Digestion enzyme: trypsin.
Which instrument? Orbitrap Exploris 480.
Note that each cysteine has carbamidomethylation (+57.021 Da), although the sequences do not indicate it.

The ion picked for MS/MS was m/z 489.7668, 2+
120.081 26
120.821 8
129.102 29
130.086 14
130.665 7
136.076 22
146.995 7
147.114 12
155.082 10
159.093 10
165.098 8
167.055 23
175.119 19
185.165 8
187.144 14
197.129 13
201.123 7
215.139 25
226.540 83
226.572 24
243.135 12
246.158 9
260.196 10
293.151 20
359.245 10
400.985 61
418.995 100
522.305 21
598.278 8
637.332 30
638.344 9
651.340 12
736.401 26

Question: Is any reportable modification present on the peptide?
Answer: No, there is none to report.

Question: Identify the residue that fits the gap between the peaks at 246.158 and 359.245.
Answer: For a gap of 113.087, the match is leucine or isoleucine (L/I), with residue mass 113.084.

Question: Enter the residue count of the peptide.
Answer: Residue count: 8.

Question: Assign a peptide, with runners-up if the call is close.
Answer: ELVDYIAR, 99%

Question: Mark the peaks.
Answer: 136.08 (immonium Y), 175.12 (y1), 215.14 (a2), 243.14 (b2), 246.16 (y2), 359.25 (y3), 522.31 (y4), 637.33 (y5), 736.40 (y6)

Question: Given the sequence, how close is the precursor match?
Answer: Calculated m/z 489.7664 implies an error of +0.9 ppm.